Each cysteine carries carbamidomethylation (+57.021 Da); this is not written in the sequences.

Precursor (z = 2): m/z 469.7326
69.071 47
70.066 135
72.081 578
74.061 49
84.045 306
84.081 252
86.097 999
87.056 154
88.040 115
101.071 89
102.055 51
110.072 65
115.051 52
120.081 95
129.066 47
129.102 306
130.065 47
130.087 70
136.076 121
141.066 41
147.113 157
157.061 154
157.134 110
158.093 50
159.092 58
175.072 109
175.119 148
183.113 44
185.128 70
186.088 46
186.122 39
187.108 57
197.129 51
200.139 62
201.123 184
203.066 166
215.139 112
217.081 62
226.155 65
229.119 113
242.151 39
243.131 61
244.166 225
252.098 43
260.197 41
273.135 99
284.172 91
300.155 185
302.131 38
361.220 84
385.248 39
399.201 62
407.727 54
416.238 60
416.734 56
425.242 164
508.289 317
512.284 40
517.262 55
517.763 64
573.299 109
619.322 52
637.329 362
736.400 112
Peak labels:
175.119 → y1 +R
361.220 → y3 +SV
508.289 → y4 +F
637.329 → y5 +E
736.400 → y6 +V
203.066 → b2 +SD
302.131 → b3 +V
158.093 → y1-NH3
619.322 → y5-H2O
175.072 → a2
72.081 → Imm-V
84.045 → Imm-E-H2O
88.040 → Imm-D
102.055 → Imm-E
120.081 → Imm-F
Proposed peptide: SDVEFSVR
Probability: 99%
Next best: -
Mods: none
Chemical formula: C40H63N11O15
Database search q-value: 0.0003
Taxon: Segatella baroniae

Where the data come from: This sample is of Segatella baroniae B14 origin. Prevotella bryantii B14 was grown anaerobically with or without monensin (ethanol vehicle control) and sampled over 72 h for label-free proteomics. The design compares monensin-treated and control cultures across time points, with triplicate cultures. Experimental condition: strain: B14; material: cells; medium: M2-B. Proteins were proteolysed with trypsin. The mass spectrometer used was Q Exactive HF, with HCD as the fragmentation method.